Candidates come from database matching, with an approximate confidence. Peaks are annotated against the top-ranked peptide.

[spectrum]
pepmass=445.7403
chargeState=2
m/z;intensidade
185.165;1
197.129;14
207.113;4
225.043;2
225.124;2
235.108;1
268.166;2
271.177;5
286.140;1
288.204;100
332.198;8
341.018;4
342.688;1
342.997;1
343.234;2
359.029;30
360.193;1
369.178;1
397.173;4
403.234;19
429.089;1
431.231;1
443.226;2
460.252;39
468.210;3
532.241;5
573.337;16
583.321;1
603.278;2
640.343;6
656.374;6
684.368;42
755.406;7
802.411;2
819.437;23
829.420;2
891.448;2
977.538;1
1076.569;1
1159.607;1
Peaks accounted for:
197.129: int T[Dehydrated]I
207.113: a2
235.108: b2
271.177: y2-NH3
286.140: int IGD
288.204: y2
360.193: int YT[Dehydrated]I
369.178: int T[Dehydrated]IGD
403.234: y3
431.231: b4
443.226: y4-NH3
460.252: y4
573.337: y5
603.278: b6
656.374: y6
802.411: y7-NH3
819.437: y7
Possible sequences:
* AYT[Dehydrated]IGDIR (0.90)
PTMs: dehydration on T3 | Molecular formula: C40H63N11O12 | Calculated monoisotopic mass: 889.4658 Da | Bond coverage: 6 of 7 | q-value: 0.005 | Source protein: Acetyl-CoA carboxylase (ACC1, Q00955) | Measured neutral mass: 889.466 Da | Order not fixed by the main ion series: I7-R8

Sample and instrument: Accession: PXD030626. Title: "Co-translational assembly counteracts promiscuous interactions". The biological material was derived from Saccharomyces cerevisiae. Experimental condition: material: affinity pull-down eluate. Digest: trypsin. Source instrument: Orbitrap Fusion Lumos. Fragment m/z values are singly charged equivalents where a charge could be assigned, and as recorded otherwise.